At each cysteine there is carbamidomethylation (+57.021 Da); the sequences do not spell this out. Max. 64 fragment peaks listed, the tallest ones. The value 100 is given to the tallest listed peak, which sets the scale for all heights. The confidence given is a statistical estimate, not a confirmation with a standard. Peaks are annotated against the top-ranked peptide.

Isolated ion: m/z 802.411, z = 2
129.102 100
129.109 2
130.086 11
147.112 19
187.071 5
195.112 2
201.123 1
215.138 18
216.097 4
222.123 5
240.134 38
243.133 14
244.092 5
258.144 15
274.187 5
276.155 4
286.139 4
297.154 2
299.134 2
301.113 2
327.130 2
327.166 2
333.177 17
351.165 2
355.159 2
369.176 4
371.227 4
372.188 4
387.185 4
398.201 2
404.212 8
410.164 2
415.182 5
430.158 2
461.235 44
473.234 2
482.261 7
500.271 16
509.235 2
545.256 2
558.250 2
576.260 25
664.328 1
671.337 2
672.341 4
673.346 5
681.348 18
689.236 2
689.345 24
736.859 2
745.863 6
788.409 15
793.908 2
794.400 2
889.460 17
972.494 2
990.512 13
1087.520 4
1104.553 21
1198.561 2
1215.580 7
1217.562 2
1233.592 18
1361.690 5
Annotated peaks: 147.112 = y1, 788.409 = y8, 889.460 = y9, 990.512 = y10, 1104.553 = y11, 1233.592 = y12, 1361.690 = y13, 681.348 = y13++, 745.863 = y14++, 243.133 = b2, 371.227 = b3, 500.271 = b4, 129.102 = y1-H2O, 130.086 = y1-NH3, 372.188 = y4-H2O, 972.494 = y10-H2O, 1087.520 = y11-NH3, 1215.580 = y12-H2O, 672.341 = y13-H2O++, 736.859 = y14-H2O++, 482.261 = b4-H2O, 215.138 = a2, 244.092 = int(DGA), 286.139 = int(IDG), 301.113 = int(DGAG), 369.176 = int(EKE-H2O), 387.185 = int(EKE), 473.234 = int(KENT)
Leading candidate: IEKENTTIIDGAGDK, high, 99%
Modified residues: none
Elemental formula: C67H114N18O27
Bonds covered: 8 of 14
Observed mass: 1602.807 Da
Order taken from the database: I8-D14

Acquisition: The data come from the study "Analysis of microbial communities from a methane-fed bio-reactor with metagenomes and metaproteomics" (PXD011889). The sample: organism: bioreactor microbial community (Methylocystis, Pseudoxanthomonas, Meiothermus); treatment: methane with selenate as electron acceptor. Digested with trypsin. MS instrument: Q Exactive Plus | fragmentation: HCD.